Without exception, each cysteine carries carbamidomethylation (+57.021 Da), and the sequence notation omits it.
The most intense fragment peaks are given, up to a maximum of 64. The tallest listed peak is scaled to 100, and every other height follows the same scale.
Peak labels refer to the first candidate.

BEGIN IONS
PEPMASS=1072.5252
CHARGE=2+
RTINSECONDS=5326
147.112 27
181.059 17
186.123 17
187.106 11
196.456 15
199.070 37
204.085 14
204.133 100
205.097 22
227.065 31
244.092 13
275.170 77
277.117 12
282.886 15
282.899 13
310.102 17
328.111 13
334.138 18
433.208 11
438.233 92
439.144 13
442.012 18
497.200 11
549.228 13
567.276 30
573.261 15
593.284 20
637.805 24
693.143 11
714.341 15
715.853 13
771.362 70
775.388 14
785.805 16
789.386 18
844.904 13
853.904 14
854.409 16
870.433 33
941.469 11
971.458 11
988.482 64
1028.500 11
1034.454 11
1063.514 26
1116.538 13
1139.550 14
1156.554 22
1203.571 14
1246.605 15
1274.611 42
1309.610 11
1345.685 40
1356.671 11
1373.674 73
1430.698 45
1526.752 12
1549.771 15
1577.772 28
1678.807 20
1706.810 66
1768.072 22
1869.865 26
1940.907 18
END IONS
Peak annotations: 147.112 is y1; 204.133 is y2; 275.170 is y3; 438.233 is y4; 567.276 is y5; 714.341 is y6; 771.362 is y7; 870.433 is y8; 941.469 is y9; 1028.500 is y10; 1156.554 is y11; 1526.752 is y14; 205.097 is b2; 988.482 is b9; 1116.538 is b10; 1203.571 is b11; 1274.611 is b12; 637.805 is b12++; 1373.674 is b13; 1430.698 is b14; 715.853 is b14++; 1577.772 is b15; 789.386 is b15++; 1706.810 is b16; 853.904 is b16++; 1869.865 is b17; 1940.907 is b18; 186.123 is y2-H2O; 187.106 is y2-NH3; 971.458 is b9-NH3; 593.284 is b11-H2O++; 844.904 is b16-H2O++; 1246.605 is a12; 1345.685 is a13; 1549.771 is a15; 1678.807 is a16; 1063.514 is p-H2O++; 244.092 is internal DQ; 277.117 is internal FE; 334.138 is internal GFE; 433.208 is internal VGFE; 497.200 is internal GFEY; 854.409 is b16++ iso1
Proposed peptides:
#1 FGVQADRVDQSAVGFEYAGK - secure, 99%
Modifications: none | Chemical formula: C95H142N26O31 | Monoisotopic mass: 2143.0334 Da | Mass error: +1.1 ppm | Cleavages seen: 13 of 19 | Protein match: Cortactin (CTTN, A0A671XRS5) | Location: 136-155 | Organism: Sparus aurata | Measured neutral mass: 2143.036 Da

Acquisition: Sample: Sparus aurata. Sample details: material: skin mucus; treatment: hypoxia. Digestion protease: trypsin. Instrument for these spectra: Q Exactive.